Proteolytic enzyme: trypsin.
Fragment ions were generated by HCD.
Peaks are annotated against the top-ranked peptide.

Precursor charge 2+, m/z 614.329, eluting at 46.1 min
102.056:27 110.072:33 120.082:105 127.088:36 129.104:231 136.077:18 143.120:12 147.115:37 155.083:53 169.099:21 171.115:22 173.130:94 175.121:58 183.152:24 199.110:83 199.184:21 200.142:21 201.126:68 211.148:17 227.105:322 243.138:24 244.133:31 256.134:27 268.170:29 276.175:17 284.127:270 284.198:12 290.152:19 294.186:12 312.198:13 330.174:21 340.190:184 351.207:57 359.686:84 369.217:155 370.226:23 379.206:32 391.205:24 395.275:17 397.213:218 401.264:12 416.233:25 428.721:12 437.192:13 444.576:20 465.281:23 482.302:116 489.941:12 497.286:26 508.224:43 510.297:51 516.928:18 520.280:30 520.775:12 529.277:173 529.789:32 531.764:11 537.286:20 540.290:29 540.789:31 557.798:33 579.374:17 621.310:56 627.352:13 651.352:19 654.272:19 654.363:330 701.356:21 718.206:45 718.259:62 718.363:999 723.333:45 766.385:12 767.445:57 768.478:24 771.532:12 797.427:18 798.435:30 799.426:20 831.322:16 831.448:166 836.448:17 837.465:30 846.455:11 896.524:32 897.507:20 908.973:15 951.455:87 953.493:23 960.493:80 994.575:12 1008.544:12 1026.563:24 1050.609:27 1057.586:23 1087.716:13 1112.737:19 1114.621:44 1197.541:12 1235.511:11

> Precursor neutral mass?
Result 1226.643 Da; calc: (m/z − 1.00728) × 2.

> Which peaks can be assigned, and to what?
718.363,y6
654.363,y6-CH4SO
284.127,internal-GPE
397.213,b4
340.190,internal-PEI
529.277,y9^2+
831.448,y7
369.217,a4
482.302,a5
359.686,y6^2+
960.493,y8
175.121,y1
767.445,y7-CH4SO
621.310,y5
510.297,b5
508.224,y4
268.170,b3
102.056,imm E
171.115,b2
290.152,y2
143.120,a2

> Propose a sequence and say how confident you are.
1. LGPEIPLAM(ox)DR | very high

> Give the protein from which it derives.
Alkaline phosphatase, placental type (ALPP, P05187), residues 85 to 95.

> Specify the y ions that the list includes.
y1, y2, y4, y5, y6, y7, y8 and y9.

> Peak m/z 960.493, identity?
m/z 960.493 represents y8, namely the last 8 residues (EIPLAMDR), charge 1+.